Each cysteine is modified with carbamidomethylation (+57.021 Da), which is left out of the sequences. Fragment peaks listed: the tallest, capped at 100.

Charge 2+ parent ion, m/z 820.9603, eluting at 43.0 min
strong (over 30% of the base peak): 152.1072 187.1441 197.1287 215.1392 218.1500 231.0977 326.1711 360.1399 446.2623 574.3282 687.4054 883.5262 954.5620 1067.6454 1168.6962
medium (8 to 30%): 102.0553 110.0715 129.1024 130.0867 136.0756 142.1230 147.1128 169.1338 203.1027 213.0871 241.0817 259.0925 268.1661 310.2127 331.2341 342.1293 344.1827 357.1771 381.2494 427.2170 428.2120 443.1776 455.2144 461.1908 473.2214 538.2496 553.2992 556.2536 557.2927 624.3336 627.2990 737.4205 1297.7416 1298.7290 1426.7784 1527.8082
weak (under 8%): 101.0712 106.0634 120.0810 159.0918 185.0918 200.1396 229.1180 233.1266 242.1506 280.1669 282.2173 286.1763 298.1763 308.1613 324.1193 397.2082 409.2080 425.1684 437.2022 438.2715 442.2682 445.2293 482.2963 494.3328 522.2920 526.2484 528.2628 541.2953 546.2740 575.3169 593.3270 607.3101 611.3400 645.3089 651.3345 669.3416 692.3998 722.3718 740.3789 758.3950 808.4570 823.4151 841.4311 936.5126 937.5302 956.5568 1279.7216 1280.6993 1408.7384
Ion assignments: 147.11 y1, 218.15 y2, 331.23 y3, 446.26 y4, 687.41 y6, 883.53 y7, 442.27 y7 2+, 954.56 y8, 1067.65 y9, 1168.70 y10, 1297.74 y11, 1426.78 y12, 215.14 b2, 344.18 b3, 473.22 b4, 758.40 b7, 129.10 y1-H2O, 130.09 y1-NH3, 200.14 y2-H2O, 557.29 y5-NH3, 937.53 y8-NH3, 1279.72 y11-H2O, 1280.70 y11-NH3, 197.13 b2-H2O, 326.17 b3-H2O, 455.21 b4-H2O, 669.34 b6-H2O, 740.38 b7-H2O, 936.51 b8-H2O, 187.14 a2, 445.23 a4, 203.10 internal-TE-CO, 213.09 internal-TE-H2O, 229.12 internal-DL, 231.10 internal-TE, 241.08 internal-EE-H2O, 242.15 internal-LQ, 259.09 internal-EE, 268.17 internal-AK(+68.03), 282.22 internal-K(+68.03)L-CO, 286.18 internal-TLA, 310.21 internal-K(+68.03)L, 342.13 internal-TEE-H2O, 357.18 internal-LQD, 360.14 internal-TEE, 381.25 internal-LAK(+68.03), 428.21 internal-QDLA, 438.27 internal-K(+68.03)LQ, 461.19 internal-TEET, 482.30 internal-TLAK(+68.03), 494.33 internal-LAK(+68.03)L, 553.30 internal-K(+68.03)LQD, 101.07 imm. Q, 102.06 imm. E
Peptide call: ITEETLAK(+68.03)LQDLAK (very strong, 99%)
Modifications: crotonylation on K8; Chemical formula: C73H125N17O25; Theoretical neutral mass: 1639.9033 Da; Share of listed intensity explained: 73%; Backbone bonds with an ion: 11 of 13; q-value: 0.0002; Taxon: Escherichia coli; Precursor neutral mass: 1639.906 Da

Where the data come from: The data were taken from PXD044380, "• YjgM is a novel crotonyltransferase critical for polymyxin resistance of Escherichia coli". The biological source of the sample is Escherichia coli. Sample conditions: material: whole-cell protein; genotype: wild type; extract: crotonyl-lysine peptide enrichment. Digestion of the proteins employed trypsin. Acquired on Q Exactive with HCD.